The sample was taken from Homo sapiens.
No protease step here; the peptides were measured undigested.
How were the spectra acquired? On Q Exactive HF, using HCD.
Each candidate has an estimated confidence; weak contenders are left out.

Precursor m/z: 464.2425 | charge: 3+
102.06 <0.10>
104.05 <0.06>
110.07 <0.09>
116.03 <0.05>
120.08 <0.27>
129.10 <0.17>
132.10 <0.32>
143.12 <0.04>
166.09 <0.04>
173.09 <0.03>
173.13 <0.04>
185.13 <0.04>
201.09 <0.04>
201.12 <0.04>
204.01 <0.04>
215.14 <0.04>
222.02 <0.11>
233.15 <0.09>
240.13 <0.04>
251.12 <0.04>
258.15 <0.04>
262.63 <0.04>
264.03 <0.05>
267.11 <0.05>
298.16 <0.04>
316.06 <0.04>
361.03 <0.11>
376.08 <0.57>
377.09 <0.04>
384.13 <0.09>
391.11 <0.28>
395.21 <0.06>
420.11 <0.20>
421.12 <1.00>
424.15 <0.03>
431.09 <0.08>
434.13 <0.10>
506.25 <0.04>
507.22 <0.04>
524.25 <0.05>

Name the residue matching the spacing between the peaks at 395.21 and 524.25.
Taking the difference yields 129.04, in agreement with glutamate (E), residue mass 129.04.

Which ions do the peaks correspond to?
132.10 → y1 +L
233.15 → y2 +T
258.15 → b2 +KE
395.21 → b3 +H
524.25 → b4 +E
262.63 → b4++
506.25 → b8++
215.14 → y2-H2O
240.13 → b2-H2O
507.22 → b4-NH3
102.06 → immonium E
104.05 → immonium M
110.07 → immonium H
120.08 → immonium F

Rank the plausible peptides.
  KEHEVEKMFTL - 0.99

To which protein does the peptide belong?
Vacuolar protein sorting-associated protein 33A (VPS33A, Q96AX1), residues 56 to 66.

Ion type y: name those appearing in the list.
y1 and y2.

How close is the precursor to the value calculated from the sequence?
The m/z calculates to 464.2394, so the error is +6.8 ppm.

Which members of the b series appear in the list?
b2, b3, b4 and b8.